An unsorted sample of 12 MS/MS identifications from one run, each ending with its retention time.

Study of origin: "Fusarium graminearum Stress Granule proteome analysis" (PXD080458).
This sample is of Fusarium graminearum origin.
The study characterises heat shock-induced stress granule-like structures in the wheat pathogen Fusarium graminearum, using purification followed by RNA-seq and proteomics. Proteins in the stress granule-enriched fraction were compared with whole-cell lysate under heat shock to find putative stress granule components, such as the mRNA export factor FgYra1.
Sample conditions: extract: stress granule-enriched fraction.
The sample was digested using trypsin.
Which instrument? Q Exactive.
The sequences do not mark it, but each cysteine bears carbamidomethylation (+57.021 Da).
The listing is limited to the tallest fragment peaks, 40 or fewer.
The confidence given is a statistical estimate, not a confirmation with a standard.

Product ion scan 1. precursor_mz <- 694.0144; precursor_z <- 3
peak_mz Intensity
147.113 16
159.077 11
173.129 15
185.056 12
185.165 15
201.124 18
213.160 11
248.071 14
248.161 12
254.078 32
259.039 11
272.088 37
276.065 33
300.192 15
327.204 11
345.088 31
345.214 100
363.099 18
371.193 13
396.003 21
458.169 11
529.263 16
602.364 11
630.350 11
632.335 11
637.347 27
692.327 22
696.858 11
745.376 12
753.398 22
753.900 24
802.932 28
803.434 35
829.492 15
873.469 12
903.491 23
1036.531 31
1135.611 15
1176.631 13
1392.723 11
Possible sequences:
1. DCSIVLEQVYKDEGVPTK | confident, 99%
Identified fragments: {"147.113": "y1", "248.161": "y2", "345.214": "y3", "630.350": "y6", "745.376": "y7", "873.469": "y8", "1036.531": "y9", "1135.611": "y10", "632.335": "y11^2+", "696.858": "y12^2+", "753.398": "y13^2+", "802.932": "y14^2+", "276.065": "b2", "363.099": "b3", "327.204": "y3-H2O", "345.088": "b3-H2O", "458.169": "b4-H2O", "248.071": "a2", "173.129": "internal SI-CO", "185.165": "internal IV-CO", "201.124": "internal SI", "213.160": "internal IV", "300.192": "internal SIV", "371.193": "internal LEQ", "753.900": "y13^2+ 13C", "803.434": "y14^2+ 13C"}
Elution time: 44.7 minutes

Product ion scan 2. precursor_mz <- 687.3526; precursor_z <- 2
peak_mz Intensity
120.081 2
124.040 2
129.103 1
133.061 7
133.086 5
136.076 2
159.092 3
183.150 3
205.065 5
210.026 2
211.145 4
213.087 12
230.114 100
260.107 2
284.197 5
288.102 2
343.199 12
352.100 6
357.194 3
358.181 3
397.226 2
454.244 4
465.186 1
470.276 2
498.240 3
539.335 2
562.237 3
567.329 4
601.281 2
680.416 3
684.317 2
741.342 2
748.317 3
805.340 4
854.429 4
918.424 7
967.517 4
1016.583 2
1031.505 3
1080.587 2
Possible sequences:
1. GM(ox)M(ox)PIWGIILPN | confident, 99%
Identified fragments: {"133.061": "y1", "230.114": "y2", "343.199": "y3", "205.065": "b2", "352.100": "b3", "562.237": "b5", "748.317": "b6", "805.340": "b7", "918.424": "b8", "1031.505": "b9", "213.087": "y2-NH3", "288.102": "b3-CH4SO", "498.240": "b5-CH4SO", "684.317": "b6-CH4SO", "741.342": "b7-CH4SO", "854.429": "b8-CH4SO", "1080.587": "b10-CH4SO", "183.150": "internal PI-CO", "211.145": "internal PI", "284.197": "internal GII", "357.194": "internal IWG", "358.181": "internal M(ox)PI", "397.226": "internal PIW", "454.244": "internal PIWG", "470.276": "internal IWGI", "567.329": "internal PIWGI", "680.416": "internal PIWGII", "159.092": "immonium W"}
Elution time: 67.4 minutes

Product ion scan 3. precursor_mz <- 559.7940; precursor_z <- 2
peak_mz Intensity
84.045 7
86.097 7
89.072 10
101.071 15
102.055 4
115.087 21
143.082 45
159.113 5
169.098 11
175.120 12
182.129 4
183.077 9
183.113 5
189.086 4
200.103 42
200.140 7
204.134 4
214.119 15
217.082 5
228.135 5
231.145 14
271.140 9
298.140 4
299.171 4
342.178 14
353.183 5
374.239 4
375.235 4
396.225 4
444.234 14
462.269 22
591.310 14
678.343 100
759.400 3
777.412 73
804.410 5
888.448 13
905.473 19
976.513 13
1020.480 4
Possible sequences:
1. AAAQVSESSIR | confident, 99%
Identified fragments: {"175.120": "y1", "375.235": "y3", "462.269": "y4", "591.310": "y5", "678.343": "y6", "777.412": "y7", "905.473": "y8", "976.513": "y9", "143.082": "b2", "214.119": "b3", "342.178": "b4", "759.400": "y7-H2O", "888.448": "y8-NH3", "444.234": "y8-H2O^2+", "115.087": "a2", "189.086": "internal SE-CO", "200.103": "internal AQ", "200.140": "internal QV-CO", "217.082": "internal SE", "228.135": "internal QV", "271.140": "internal AAQ", "299.171": "internal AQV", "84.045": "immonium E-H2O", "86.097": "immonium L/I", "101.071": "immonium Q", "102.055": "immonium E"}
Elution time: 19.7 minutes

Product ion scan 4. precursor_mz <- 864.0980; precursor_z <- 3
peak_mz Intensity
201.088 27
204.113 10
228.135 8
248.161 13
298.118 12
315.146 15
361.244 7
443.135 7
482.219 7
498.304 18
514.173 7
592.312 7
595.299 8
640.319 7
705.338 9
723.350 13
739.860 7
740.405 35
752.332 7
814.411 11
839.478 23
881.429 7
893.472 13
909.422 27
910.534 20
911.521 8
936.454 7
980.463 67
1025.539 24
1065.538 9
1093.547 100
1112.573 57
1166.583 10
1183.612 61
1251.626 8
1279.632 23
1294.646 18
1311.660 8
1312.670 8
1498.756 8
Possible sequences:
1. AEVQASHWALWQASDAVNQHLTK | confident, 99%
Identified fragments: {"248.161": "y2", "361.244": "y3", "498.304": "y4", "740.405": "y6", "839.478": "y7", "1025.539": "y9", "1112.573": "y10", "1183.612": "y11", "592.312": "y11^2+", "1311.660": "y12", "201.088": "b2", "723.350": "b7", "909.422": "b8", "980.463": "b9", "1093.547": "b10", "1279.632": "b11", "640.319": "b11^2+", "739.860": "b13^2+", "1166.583": "y11-NH3", "1294.646": "y12-NH3", "1251.626": "y22-NH3^2+", "482.219": "b5-NH3", "705.338": "b7-H2O", "881.429": "a8", "228.135": "internal VQ", "315.146": "internal WQ", "1312.670": "y12 13C"}
Elution time: 46.4 minutes

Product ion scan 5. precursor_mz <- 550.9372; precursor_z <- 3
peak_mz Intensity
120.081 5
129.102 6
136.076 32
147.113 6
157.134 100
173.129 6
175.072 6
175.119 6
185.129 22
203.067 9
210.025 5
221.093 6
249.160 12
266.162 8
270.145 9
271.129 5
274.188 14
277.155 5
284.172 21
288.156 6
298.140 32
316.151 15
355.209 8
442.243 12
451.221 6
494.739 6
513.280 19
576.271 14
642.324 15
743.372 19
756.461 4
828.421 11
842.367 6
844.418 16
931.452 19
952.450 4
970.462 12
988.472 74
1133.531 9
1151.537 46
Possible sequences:
1. ALDSIYGSTTEASAHK | confident, 99%
Identified fragments: {"147.113": "y1", "284.172": "y2", "355.209": "y3", "442.243": "y4", "513.280": "y5", "642.324": "y6", "743.372": "y7", "844.418": "y8", "931.452": "y9", "988.472": "y10", "494.739": "y10^2+", "1151.537": "y11", "576.271": "y11^2+", "451.221": "y13^3+", "185.129": "b2", "129.102": "y1-H2O", "266.162": "y2-H2O", "970.462": "y10-H2O", "1133.531": "y11-H2O", "157.134": "a2", "175.072": "internal DS-CO", "203.067": "internal DS", "221.093": "internal YG", "249.160": "internal IY-CO", "277.155": "internal IY", "298.140": "internal LDS-H2O", "316.151": "internal LDS", "136.076": "immonium Y"}
Elution time: 26.5 minutes

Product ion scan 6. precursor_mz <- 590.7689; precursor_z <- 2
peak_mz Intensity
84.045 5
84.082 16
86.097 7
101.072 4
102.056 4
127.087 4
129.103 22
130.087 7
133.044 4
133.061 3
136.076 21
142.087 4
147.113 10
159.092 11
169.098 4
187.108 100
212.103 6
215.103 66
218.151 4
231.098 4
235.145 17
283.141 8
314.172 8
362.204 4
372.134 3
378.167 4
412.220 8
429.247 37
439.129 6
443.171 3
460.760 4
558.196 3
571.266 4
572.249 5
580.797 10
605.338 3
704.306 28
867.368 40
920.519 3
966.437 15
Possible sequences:
1. DVVYDCPNAK | confident, 99%
Identified fragments: {"147.113": "y1", "218.151": "y2", "429.247": "y4", "704.306": "y6", "867.368": "y7", "966.437": "y8", "215.103": "b2", "314.172": "b3", "129.103": "y1-H2O", "130.087": "y1-NH3", "412.220": "y4-NH3", "572.249": "y5-NH3", "187.108": "a2", "212.103": "internal PN", "283.141": "internal PNA", "372.134": "internal CPN", "378.167": "internal VYD", "439.129": "internal YDC", "443.171": "internal CPNA", "84.082": "immonium K-NH3", "133.044": "immonium C(cam)", "136.076": "immonium Y"}
Elution time: 21.9 minutes

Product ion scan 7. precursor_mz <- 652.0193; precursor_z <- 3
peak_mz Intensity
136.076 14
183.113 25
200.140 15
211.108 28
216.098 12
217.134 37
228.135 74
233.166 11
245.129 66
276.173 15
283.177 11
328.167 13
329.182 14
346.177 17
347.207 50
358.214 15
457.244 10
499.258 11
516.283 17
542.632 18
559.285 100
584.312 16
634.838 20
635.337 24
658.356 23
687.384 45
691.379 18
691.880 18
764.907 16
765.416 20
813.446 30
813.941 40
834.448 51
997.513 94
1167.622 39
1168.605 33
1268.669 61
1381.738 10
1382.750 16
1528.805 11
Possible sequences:
1. LNTPFITGIYFKPDTAR | confident, 99%
Identified fragments: {"347.207": "y3", "559.285": "y5", "687.384": "y6", "834.448": "y7", "997.513": "y8", "499.258": "y8^2+", "1167.622": "y10", "584.312": "y10^2+", "1268.669": "y11", "634.838": "y11^2+", "1381.738": "y12", "691.379": "y12^2+", "1528.805": "y13", "764.907": "y13^2+", "813.446": "y14^2+", "542.632": "y14^3+", "228.135": "b2", "329.182": "b3", "211.108": "b2-NH3", "200.140": "a2", "216.098": "internal NT", "217.134": "internal PF-CO", "245.129": "internal PF", "276.173": "internal FK", "328.167": "internal TPF-H2O", "346.177": "internal TPF", "358.214": "internal PFI", "516.283": "internal PFITG", "136.076": "immonium Y", "635.337": "y11^2+ 13C", "691.880": "y12^2+ 13C", "765.416": "y13^2+ 13C", "813.941": "y14^2+ 13C", "1382.750": "y12 13C"}
Elution time: 54.2 minutes

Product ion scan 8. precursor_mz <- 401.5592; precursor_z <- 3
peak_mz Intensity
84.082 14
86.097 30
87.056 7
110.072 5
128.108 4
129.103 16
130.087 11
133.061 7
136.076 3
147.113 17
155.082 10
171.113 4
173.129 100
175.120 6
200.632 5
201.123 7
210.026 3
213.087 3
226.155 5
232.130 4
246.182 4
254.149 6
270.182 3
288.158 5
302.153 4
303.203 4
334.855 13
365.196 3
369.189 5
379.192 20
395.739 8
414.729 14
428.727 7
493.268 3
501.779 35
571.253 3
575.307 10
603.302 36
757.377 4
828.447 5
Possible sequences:
1. SLPDRPHPGVK | confident, 99%
Identified fragments: {"147.113": "y1", "246.182": "y2", "303.203": "y3", "200.632": "y4^2+", "395.739": "y7^2+", "501.779": "y9^2+", "334.855": "y9^3+", "201.123": "b2", "129.103": "y1-H2O", "130.087": "y1-NH3", "493.268": "y9-NH3^2+", "173.129": "a2", "270.182": "a3", "155.082": "internal PG", "213.087": "internal PD", "254.149": "internal PGV", "369.189": "internal PDR", "603.302": "internal PDRPH", "84.082": "immonium K-NH3", "86.097": "immonium L/I", "110.072": "immonium H"}
Elution time: 16.4 minutes

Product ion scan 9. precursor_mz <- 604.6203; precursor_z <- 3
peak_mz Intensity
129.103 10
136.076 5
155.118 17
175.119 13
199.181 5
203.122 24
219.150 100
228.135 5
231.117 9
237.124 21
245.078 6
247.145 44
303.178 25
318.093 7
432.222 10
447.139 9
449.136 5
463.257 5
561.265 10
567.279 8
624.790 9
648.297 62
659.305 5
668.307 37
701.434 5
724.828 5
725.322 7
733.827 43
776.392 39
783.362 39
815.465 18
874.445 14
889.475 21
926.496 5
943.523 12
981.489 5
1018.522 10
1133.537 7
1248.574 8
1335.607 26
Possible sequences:
1. FVVMSDDELKSEEQR | confident, 99%
Identified fragments: {"175.119": "y1", "303.178": "y2", "432.222": "y3", "561.265": "y4", "648.297": "y5", "776.392": "y6", "889.475": "y7", "1018.522": "y8", "1133.537": "y9", "567.279": "y9^2+", "1248.574": "y10", "624.790": "y10^2+", "1335.607": "y11", "668.307": "y11^2+", "733.827": "y12^2+", "783.362": "y13^2+", "247.145": "b2", "659.305": "y11-H2O^2+", "724.828": "y12-H2O^2+", "219.150": "a2", "203.122": "internal VM-CO", "231.117": "internal VM", "245.078": "internal DE", "318.093": "internal SDD", "447.139": "internal SDDE", "449.136": "internal MSDD"}
Elution time: 35.3 minutes

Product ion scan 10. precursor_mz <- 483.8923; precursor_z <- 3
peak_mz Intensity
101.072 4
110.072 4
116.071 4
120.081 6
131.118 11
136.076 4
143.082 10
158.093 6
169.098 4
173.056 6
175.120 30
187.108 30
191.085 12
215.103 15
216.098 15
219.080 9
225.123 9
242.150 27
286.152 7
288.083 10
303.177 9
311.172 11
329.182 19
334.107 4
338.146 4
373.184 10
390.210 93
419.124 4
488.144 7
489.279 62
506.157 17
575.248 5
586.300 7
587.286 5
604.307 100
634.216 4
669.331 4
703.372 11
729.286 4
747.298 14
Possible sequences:
1. IQSMDGDVDVSQR | confident, 99%
Identified fragments: {"175.120": "y1", "303.177": "y2", "390.210": "y3", "489.279": "y4", "604.307": "y5", "703.372": "y6", "242.150": "b2", "329.182": "b3", "575.248": "b5", "747.298": "b7", "158.093": "y1-NH3", "286.152": "y2-NH3", "373.184": "y3-NH3", "586.300": "y5-H2O", "225.123": "b2-NH3", "311.172": "b3-H2O", "729.286": "b7-H2O", "169.098": "internal VS-H2O", "173.056": "internal DG", "187.108": "internal VS", "191.085": "internal SM-CO", "215.103": "internal DV", "216.098": "internal QS", "219.080": "internal SM", "288.083": "internal DGD", "334.107": "internal SMD", "419.124": "internal MDGD", "101.072": "immonium Q"}
Elution time: 26.7 minutes

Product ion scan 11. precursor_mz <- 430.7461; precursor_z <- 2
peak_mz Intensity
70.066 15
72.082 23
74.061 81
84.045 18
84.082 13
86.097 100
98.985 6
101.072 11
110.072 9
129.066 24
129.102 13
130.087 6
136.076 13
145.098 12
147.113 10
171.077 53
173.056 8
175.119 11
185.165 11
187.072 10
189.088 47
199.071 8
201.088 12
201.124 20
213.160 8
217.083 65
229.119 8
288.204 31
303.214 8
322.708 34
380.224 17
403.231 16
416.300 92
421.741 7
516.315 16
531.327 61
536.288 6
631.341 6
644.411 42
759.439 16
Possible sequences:
1. TDLDLRK | confident, 99%
Identified fragments: {"147.113": "y1", "303.214": "y2", "416.300": "y3", "531.327": "y4", "644.411": "y5", "322.708": "y5^2+", "759.439": "y6", "380.224": "y6^2+", "217.083": "b2", "129.102": "y1-H2O", "130.087": "y1-NH3", "199.071": "b2-H2O", "74.061": "a1", "189.088": "a2", "421.741": "prec-H2O^2+", "201.124": "internal DL-CO", "229.119": "internal DL", "84.082": "immonium K-NH3", "86.097": "immonium L/I"}
Elution time: 19.2 minutes

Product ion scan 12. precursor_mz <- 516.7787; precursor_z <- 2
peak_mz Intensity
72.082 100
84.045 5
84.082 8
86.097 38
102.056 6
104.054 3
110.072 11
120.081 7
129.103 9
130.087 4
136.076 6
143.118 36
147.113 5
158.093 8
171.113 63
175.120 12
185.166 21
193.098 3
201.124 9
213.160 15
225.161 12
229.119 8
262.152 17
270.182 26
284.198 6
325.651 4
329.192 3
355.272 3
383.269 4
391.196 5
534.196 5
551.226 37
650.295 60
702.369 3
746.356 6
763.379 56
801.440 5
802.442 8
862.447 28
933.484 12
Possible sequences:
1. VAVLVCESR | confident, 99%
Identified fragments: {"175.120": "y1", "262.152": "y2", "391.196": "y3", "551.226": "y4", "650.295": "y5", "325.651": "y5^2+", "763.379": "y6", "862.447": "y7", "933.484": "y8", "171.113": "b2", "270.182": "b3", "383.269": "b4", "158.093": "y1-NH3", "534.196": "y4-NH3", "746.356": "y6-NH3", "143.118": "a2", "355.272": "a4", "185.166": "internal VL-CO", "213.160": "internal VL", "284.198": "internal AVL", "72.082": "immonium V", "84.045": "immonium E-H2O", "86.097": "immonium L/I", "102.056": "immonium E"}
Elution time: 28.8 minutes